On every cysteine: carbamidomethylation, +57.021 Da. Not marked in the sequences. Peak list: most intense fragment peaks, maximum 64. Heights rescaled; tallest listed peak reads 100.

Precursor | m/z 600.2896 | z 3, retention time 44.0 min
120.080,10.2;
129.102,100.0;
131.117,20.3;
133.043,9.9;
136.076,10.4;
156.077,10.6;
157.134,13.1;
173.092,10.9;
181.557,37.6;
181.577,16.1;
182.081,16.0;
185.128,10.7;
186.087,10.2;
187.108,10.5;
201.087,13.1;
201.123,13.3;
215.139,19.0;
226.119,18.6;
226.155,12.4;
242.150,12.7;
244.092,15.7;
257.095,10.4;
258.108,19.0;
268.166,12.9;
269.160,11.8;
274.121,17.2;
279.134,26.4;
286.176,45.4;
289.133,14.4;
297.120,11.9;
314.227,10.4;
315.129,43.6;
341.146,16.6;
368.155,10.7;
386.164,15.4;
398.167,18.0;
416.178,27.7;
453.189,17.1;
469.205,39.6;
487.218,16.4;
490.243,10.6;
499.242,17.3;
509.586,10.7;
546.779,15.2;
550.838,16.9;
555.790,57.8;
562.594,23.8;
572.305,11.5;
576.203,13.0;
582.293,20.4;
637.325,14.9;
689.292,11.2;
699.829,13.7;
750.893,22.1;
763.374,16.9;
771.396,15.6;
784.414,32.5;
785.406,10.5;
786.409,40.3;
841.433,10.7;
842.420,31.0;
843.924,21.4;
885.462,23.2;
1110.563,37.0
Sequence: LCKN[Deamidated]GDPQTPRFDHL (confidence 80%) / something else (confidence 20%)
Precursor neutral mass: 1797.847 Da
Identified fragments:
120.080,10.2 "immonium F";
129.102,100.0 "unassigned";
131.117,20.3 "unassigned";
133.043,9.9 "immonium C(cam)";
136.076,10.4 "unassigned";
156.077,10.6 "unassigned";
157.134,13.1 "unassigned";
173.092,10.9 "unassigned";
181.557,37.6 "unassigned";
181.577,16.1 "unassigned";
182.081,16.0 "unassigned";
185.128,10.7 "unassigned";
186.087,10.2 "unassigned";
187.108,10.5 "unassigned";
201.087,13.1 "unassigned";
201.123,13.3 "unassigned";
215.139,19.0 "unassigned";
226.119,18.6 "unassigned";
226.155,12.4 "unassigned";
242.150,12.7 "unassigned";
244.092,15.7 "unassigned";
257.095,10.4 "unassigned";
258.108,19.0 "unassigned";
268.166,12.9 "unassigned";
269.160,11.8 "y2";
274.121,17.2 "b2";
279.134,26.4 "unassigned";
286.176,45.4 "unassigned";
289.133,14.4 "unassigned";
297.120,11.9 "unassigned";
314.227,10.4 "unassigned";
315.129,43.6 "unassigned";
341.146,16.6 "internal DPQ";
368.155,10.7 "unassigned";
386.164,15.4 "unassigned";
398.167,18.0 "internal GDPQ";
416.178,27.7 "internal KN[Deamidated]GD";
453.189,17.1 "unassigned";
469.205,39.6 "unassigned";
487.218,16.4 "unassigned";
490.243,10.6 "unassigned";
499.242,17.3 "b4-H2O";
509.586,10.7 "unassigned";
546.779,15.2 "y9-H2O²⁺";
550.838,16.9 "unassigned";
555.790,57.8 "y9²⁺";
562.594,23.8 "y14³⁺";
572.305,11.5 "unassigned";
576.203,13.0 "unassigned";
582.293,20.4 "unassigned";
637.325,14.9 "unassigned";
689.292,11.2 "b6";
699.829,13.7 "b12-NH3²⁺";
750.893,22.1 "unassigned";
763.374,16.9 "y13²⁺";
771.396,15.6 "unassigned";
784.414,32.5 "y6";
785.406,10.5 "unassigned";
786.409,40.3 "unassigned";
841.433,10.7 "unassigned";
842.420,31.0 "unassigned";
843.924,21.4 "unassigned";
885.462,23.2 "y7";
1110.563,37.0 "y9"

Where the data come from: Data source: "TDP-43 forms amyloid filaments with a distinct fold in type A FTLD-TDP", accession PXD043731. The sample material stems from Homo sapiens. Sarkosyl-insoluble, pronase-treated TDP-43 filaments dissolved in HFIP, reduced, alkylated, chymotrypsin-digested, STAGE-tip fractionated; nanoLC C18 (HSS T3) on Orbitrap Eclipse, DDA HCD MS2. Digestion was done with chymotrypsin. Spectra from Orbitrap Eclipse, fragmentation method HCD.